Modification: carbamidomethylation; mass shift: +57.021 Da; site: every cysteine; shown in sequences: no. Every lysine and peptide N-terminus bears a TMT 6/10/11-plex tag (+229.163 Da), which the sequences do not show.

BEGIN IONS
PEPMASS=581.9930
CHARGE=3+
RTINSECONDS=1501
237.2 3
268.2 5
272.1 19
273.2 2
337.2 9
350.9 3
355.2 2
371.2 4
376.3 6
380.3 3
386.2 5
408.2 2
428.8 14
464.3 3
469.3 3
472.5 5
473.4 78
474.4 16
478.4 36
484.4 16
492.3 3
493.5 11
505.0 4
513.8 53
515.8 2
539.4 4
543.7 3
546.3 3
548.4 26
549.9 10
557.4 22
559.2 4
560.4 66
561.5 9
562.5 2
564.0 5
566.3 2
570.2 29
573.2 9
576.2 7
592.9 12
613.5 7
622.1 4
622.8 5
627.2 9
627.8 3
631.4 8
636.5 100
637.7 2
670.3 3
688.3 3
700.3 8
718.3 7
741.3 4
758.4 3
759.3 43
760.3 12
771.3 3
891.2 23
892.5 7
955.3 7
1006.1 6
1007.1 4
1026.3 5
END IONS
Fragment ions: y12++ or b12++ 636.5, y2 473.4, y3 560.4, b9++ 513.8, b6 759.3, b8++ 478.4, b10-H2O++ 548.4, b10++ 557.4, y2 isotope 474.4, y8-H2O++ 484.4, b7++ 428.8, b6 isotope 760.3, b11++ 592.9, y8++ 493.5, b12-H2O++ or y12-H2O++ 627.2, y3 isotope 561.5, y4 631.4, y4-H2O 613.5, y1 376.3, b5 688.3
Matches: {"QDGGTAPVASASPK": "near certain, 99%"}
Modified residues: only the fixed ones | Error: +0.2 ppm | Matched intensity: 69% | Cleavages seen: 9 of 13 | Protein: RNA-binding protein 15 (RBM15, Q96T37) | Residues: 770-783 | Neutral mass: 1742.957 Da

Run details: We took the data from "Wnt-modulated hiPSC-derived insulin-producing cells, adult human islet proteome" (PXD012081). The sample material stems from Homo sapiens. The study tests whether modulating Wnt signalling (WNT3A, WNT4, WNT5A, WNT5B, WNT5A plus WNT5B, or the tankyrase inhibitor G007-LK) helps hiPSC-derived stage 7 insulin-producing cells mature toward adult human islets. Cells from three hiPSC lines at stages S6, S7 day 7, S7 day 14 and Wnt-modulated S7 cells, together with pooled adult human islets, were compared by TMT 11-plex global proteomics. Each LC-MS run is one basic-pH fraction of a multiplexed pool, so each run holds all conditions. Recorded for this sample: run type: fraction series; material: hiPSC-derived pancreatic endocrine cells and adult pancreatic islets (mixed in TMT pool); extract: basic pH reversed-phase peptide fraction. Cleaved with trypsin. Note that the data were acquired on Orbitrap Fusion with CID fragmentation. The fragment scans are low resolution (about ±0.5 m/z).